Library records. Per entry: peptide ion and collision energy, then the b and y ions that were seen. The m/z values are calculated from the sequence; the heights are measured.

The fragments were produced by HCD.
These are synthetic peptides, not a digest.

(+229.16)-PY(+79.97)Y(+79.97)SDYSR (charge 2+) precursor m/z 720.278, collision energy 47
{"mz": 175.119, "int": 100}[y1] {"mz": 262.151, "int": 16}[y2] {"mz": 425.214, "int": 60}[y3] {"mz": 540.241, "int": 6}[y4] {"mz": 570.253, "int": 23}[b2] {"mz": 627.273, "int": 7}[y5] {"mz": 1015.341, "int": 10}[b5]

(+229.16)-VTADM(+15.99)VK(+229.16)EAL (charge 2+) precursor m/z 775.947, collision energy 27
{"mz": 329.239, "int": 67}[b1] {"mz": 430.286, "int": 18}[b2] {"mz": 501.323, "int": 15}[b3] {"mz": 610.360, "int": 26}[b7^2+] {"mz": 616.350, "int": 73}[b4] {"mz": 674.881, "int": 75}[b8^2+] {"mz": 689.440, "int": 18}[y4] {"mz": 710.400, "int": 100}[b9^2+]
{"mz": 763.386, "int": 5}[b5] {"mz": 788.508, "int": 7}[y5] {"mz": 862.454, "int": 7}[b6] {"mz": 935.543, "int": 32}[y6] {"mz": 1050.570, "int": 6}[y7] {"mz": 1121.607, "int": 7}[y8] {"mz": 1222.655, "int": 27}[y9]

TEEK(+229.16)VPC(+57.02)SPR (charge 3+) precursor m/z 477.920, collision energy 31
{"mz": 175.119, "int": 9}[y1] {"mz": 231.098, "int": 24}[b2] {"mz": 272.172, "int": 3}[y2] {"mz": 308.647, "int": 23}[y5^2+] {"mz": 359.204, "int": 39}[y3] {"mz": 360.140, "int": 5}[b3] {"mz": 408.737, "int": 3}[b5^2+] {"mz": 519.234, "int": 9}[y4]
{"mz": 536.810, "int": 9}[y7^2+] {"mz": 601.332, "int": 20}[y8^2+] {"mz": 616.287, "int": 100}[y5] {"mz": 665.853, "int": 3}[y9^2+] {"mz": 715.356, "int": 5}[y6] {"mz": 717.398, "int": 16}[b4] {"mz": 816.466, "int": 6}[b5]

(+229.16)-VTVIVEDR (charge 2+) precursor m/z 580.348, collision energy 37
{"mz": 175.119, "int": 100}[y1] {"mz": 290.146, "int": 56}[y2] {"mz": 329.239, "int": 30}[b1] {"mz": 419.188, "int": 3}[y3] {"mz": 430.286, "int": 28}[b2] {"mz": 518.257, "int": 7}[y4] {"mz": 529.355, "int": 64}[b3] {"mz": 631.341, "int": 11}[y5]
{"mz": 642.439, "int": 69}[b4] {"mz": 730.409, "int": 11}[y6] {"mz": 741.507, "int": 30}[b5] {"mz": 831.457, "int": 41}[y7] {"mz": 870.550, "int": 18}[b6] {"mz": 985.577, "int": 23}[b7]

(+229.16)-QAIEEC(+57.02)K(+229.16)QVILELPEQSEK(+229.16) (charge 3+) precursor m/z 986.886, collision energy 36
{"mz": 358.229, "int": 27}[b1] {"mz": 376.276, "int": 40}[y1] {"mz": 429.266, "int": 25}[b2] {"mz": 473.756, "int": 6}[y6^2+] {"mz": 505.318, "int": 13}[y2] {"mz": 530.298, "int": 2}[y7^2+] {"mz": 542.350, "int": 17}[b3] {"mz": 592.350, "int": 27}[y3]
{"mz": 659.365, "int": 17}[b7^2+] {"mz": 671.393, "int": 14}[b4] {"mz": 720.409, "int": 21}[y4] {"mz": 723.395, "int": 75}[b8^2+] {"mz": 772.929, "int": 79}[b9^2+] {"mz": 800.435, "int": 11}[b5] {"mz": 821.467, "int": 1}[y12^2+] {"mz": 829.471, "int": 66}[b10^2+]
{"mz": 849.452, "int": 9}[y5] {"mz": 886.013, "int": 39}[b11^2+] {"mz": 946.504, "int": 100}[y6] {"mz": 950.534, "int": 66}[b12^2+] {"mz": 960.466, "int": 6}[b6] {"mz": 1000.096, "int": 1}[y13^2+] {"mz": 1007.076, "int": 16}[b13^2+] {"mz": 1059.588, "int": 22}[y7]
{"mz": 1080.111, "int": 3}[y14^2+] {"mz": 1120.124, "int": 2}[b15^2+] {"mz": 1144.632, "int": 3}[y15^2+] {"mz": 1188.631, "int": 14}[y8] {"mz": 1209.154, "int": 2}[y16^2+] {"mz": 1265.696, "int": 3}[y17^2+] {"mz": 1301.214, "int": 4}[y18^2+] {"mz": 1301.715, "int": 19}[y9]
{"mz": 1317.724, "int": 2}[b7] {"mz": 1414.799, "int": 10}[y10] {"mz": 1445.782, "int": 4}[b8] {"mz": 1513.867, "int": 3}[y11] {"mz": 1544.851, "int": 4}[b9] {"mz": 1641.926, "int": 1}[y12] {"mz": 1657.935, "int": 2}[b10] {"mz": 1771.019, "int": 1}[b11]
{"mz": 1900.061, "int": 2}[b12]

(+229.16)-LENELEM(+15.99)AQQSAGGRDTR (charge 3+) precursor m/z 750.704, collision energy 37
{"mz": 175.119, "int": 9}[y1] {"mz": 276.167, "int": 100}[y2] {"mz": 343.254, "int": 6}[b1] {"mz": 366.691, "int": 2}[y7^2+] {"mz": 391.194, "int": 2}[y3] {"mz": 472.297, "int": 6}[b2] {"mz": 573.784, "int": 2}[y11^2+] {"mz": 586.340, "int": 5}[b3]
{"mz": 715.382, "int": 20}[b4] {"mz": 732.375, "int": 1}[y7] {"mz": 819.407, "int": 2}[y8] {"mz": 828.466, "int": 9}[b5] {"mz": 930.460, "int": 3}[b15^2+] {"mz": 947.465, "int": 3}[y9] {"mz": 954.429, "int": 2}[y17^2+] {"mz": 957.509, "int": 12}[b6]
{"mz": 987.973, "int": 5}[b16^2+]

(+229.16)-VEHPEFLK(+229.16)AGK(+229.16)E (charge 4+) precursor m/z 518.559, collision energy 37
{"mz": 298.174, "int": 14}[b3^2+] {"mz": 329.239, "int": 16}[b1] {"mz": 346.700, "int": 3}[b4^2+] {"mz": 411.221, "int": 23}[b5^2+] {"mz": 458.281, "int": 91}[b2] {"mz": 480.287, "int": 6}[b8^3+] {"mz": 484.756, "int": 7}[b6^2+] {"mz": 492.966, "int": 33}[y9^3+]
{"mz": 495.821, "int": 50}[y5^2+] {"mz": 505.318, "int": 9}[y2] {"mz": 552.363, "int": 48}[y6^2+] {"mz": 562.340, "int": 24}[y3] {"mz": 595.340, "int": 91}[b3] {"mz": 625.897, "int": 100}[y7^2+] {"mz": 633.377, "int": 34}[y4] {"mz": 690.419, "int": 47}[y8^2+]
{"mz": 719.927, "int": 3}[b8^2+] {"mz": 738.945, "int": 30}[y9^2+]

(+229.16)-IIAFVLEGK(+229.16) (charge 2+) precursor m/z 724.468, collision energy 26
{"mz": 343.254, "int": 100}[b1] {"mz": 376.276, "int": 10}[y1] {"mz": 433.297, "int": 90}[y2] {"mz": 456.338, "int": 74}[b2] {"mz": 527.375, "int": 63}[b3] {"mz": 562.340, "int": 50}[y3] {"mz": 674.444, "int": 53}[b4] {"mz": 675.424, "int": 87}[y4]
{"mz": 773.512, "int": 65}[b5] {"mz": 774.492, "int": 66}[y5] {"mz": 886.596, "int": 31}[b6] {"mz": 921.561, "int": 49}[y6] {"mz": 992.598, "int": 61}[y7] {"mz": 1015.639, "int": 50}[b7] {"mz": 1072.660, "int": 6}[b8] {"mz": 1105.682, "int": 80}[y8]